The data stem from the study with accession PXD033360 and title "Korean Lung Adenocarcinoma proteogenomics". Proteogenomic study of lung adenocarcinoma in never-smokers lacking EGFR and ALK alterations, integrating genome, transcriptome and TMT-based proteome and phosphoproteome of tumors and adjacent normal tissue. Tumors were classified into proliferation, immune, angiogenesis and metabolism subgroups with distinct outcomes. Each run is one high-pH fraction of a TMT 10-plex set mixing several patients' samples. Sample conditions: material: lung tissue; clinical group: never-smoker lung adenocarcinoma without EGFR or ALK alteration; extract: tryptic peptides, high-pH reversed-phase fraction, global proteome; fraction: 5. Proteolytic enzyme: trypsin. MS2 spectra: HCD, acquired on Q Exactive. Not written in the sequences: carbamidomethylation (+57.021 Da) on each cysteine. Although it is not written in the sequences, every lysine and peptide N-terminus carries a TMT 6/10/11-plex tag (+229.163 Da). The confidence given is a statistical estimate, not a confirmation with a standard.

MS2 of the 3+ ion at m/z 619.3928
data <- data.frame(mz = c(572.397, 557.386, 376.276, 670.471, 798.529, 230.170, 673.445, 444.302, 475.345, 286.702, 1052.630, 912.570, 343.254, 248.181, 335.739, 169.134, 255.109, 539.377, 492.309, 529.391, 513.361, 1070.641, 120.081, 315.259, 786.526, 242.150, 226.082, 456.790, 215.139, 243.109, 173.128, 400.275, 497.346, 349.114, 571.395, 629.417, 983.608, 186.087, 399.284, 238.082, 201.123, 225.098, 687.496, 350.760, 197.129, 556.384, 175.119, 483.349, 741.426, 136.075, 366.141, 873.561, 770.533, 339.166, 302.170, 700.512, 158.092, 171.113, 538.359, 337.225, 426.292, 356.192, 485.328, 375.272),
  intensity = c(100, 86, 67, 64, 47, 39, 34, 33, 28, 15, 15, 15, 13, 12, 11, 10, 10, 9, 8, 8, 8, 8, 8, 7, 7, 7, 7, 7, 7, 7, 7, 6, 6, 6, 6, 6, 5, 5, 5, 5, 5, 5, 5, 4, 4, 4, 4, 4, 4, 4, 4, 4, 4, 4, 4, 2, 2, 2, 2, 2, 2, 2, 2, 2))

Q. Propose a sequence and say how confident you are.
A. ITILQNASITPVK
Reliability: confident, 99%

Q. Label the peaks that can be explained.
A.
- 158.092: internal-NA-CO
- 169.134: internal-PV-CO
- 173.128: internal-SI-CO
- 186.087: internal-NA
- 197.129: internal-PV
- 201.123: internal-SI
- 215.139: internal-TI
- 230.170: tag ion
- 242.150: internal-LQ
- 243.109: internal-QN
- 286.702: y(3)^2
- 302.170: internal-SIT
- 315.259: a(1)
- 337.225: y(4)^2
- 343.254: b(1)
- 356.192: internal-LQN
- 376.276: y(1)
- 426.292: b(2)-H2O
- 444.302: b(2)
- 475.345: y(2)
- 529.391: a(3)
- 539.377: b(3)-H2O
- 557.386: b(3)
- 572.397: y(3)
- 670.471: b(4)
- 673.445: y(4)
- 770.533: a(5)
- 786.526: y(5)
- 798.529: b(5)
- 873.561: y(6)
- 912.570: b(6)
- 983.608: b(7)
- 1052.630: b(8)-H2O
- 1070.641: b(8)

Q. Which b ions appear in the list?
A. b1, b2, b3, b4, b5, b6, b7 and b8.

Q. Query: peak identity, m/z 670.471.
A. Ion: b(4). m/z: 670.471. Corresponds to the first 4 residues (ITIL), charge 1+.

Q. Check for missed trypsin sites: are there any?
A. None present.